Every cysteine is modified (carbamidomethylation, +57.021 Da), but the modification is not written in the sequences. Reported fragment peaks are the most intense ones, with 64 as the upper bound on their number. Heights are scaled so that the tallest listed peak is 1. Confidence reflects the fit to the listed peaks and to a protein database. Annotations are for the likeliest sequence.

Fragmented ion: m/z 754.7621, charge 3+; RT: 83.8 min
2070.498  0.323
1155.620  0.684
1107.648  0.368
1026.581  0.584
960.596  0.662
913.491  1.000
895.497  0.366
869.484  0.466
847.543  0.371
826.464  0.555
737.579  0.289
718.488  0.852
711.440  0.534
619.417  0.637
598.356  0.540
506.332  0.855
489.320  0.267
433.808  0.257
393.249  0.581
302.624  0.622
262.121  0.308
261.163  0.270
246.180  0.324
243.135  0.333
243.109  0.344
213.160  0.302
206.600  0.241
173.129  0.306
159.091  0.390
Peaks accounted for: 246.180: y2 +VK, 393.249: y3 +F, 506.332: y4 +I, 619.417: y5 +I, 718.488: y6 +V, 960.596: y8 +NQ, 1107.648: y9 +F, 598.356: b5, 711.440: b6 +L, 826.464: b7 +D, 913.491: b8 +S, 1026.581: b9 +L, 1155.620: b10 +E, 895.497: b8-18, 213.160: int VI, 243.109: int NQ, 243.135: int EL, 262.121: int FN
Match: KLNELLDSLEFNQVIIFVK
Probability: 99%
Mods: none | Calculated monoisotopic mass: 2261.2671 Da | Cleavages seen: 12 of 18 | Protein: ATP-dependent RNA helicase SUB2 (ASPBRDRAFT_129965, A0A1L9UE91) | Residues: 291-309 | Organism: Aspergillus brasiliensis | Precursor neutral mass: 2261.264 Da | Stretches of unproven order: K1-L5, N12-Q13, V18-K19

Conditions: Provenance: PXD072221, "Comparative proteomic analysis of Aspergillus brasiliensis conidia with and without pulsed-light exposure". The sample was taken from Aspergillus brasiliensis CBS 101740. Proteolytic enzyme: trypsin. What were the spectra measured on? Q Exactive HF.